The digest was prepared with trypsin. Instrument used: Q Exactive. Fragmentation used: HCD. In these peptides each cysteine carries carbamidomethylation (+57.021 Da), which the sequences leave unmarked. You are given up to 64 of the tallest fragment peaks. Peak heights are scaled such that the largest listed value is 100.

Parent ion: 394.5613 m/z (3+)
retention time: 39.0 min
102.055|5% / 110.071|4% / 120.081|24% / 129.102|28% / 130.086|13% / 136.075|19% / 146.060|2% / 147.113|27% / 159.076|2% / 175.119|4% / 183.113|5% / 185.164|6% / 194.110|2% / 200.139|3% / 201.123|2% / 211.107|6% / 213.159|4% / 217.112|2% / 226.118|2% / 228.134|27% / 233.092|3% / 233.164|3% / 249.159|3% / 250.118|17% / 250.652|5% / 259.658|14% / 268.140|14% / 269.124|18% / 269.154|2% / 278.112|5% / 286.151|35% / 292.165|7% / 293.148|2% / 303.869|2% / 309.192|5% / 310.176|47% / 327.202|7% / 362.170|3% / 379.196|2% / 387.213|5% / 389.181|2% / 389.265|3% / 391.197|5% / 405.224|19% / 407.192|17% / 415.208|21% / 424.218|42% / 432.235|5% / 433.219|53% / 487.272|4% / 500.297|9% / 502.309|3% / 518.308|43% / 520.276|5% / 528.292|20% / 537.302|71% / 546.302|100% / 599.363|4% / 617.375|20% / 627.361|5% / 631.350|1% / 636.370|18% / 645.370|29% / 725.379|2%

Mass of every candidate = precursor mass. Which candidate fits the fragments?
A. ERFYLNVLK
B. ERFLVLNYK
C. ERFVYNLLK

Candidate B. Matching the b and y ions to the spectrum gives 4 for A, 11 for B and 4 for C.

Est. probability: 99%
Assignments:
147.113 → y1
310.176 → y2
424.218 → y3
537.302 → y4
269.154 → y4++
636.370 → y5
286.151 → b2
433.219 → b3
217.112 → b3++
546.302 → b4
645.370 → b5
129.102 → y1-H2O
130.086 → y1-NH3
292.165 → y2-H2O
293.148 → y2-NH3
407.192 → y3-NH3
520.276 → y4-NH3
268.140 → b2-H2O
269.124 → b2-NH3
415.208 → b3-H2O
528.292 → b4-H2O
627.361 → b5-H2O
102.055 → a1
405.224 → a3
518.308 → a4
617.375 → a5
185.164 → LV-CO internal
200.139 → LN-CO internal
213.159 → LV internal
228.134 → LN internal
250.118 → NY-CO internal
278.112 → NY internal
327.202 → VLN internal
391.197 → LNY internal
120.081 → imm F
136.075 → imm Y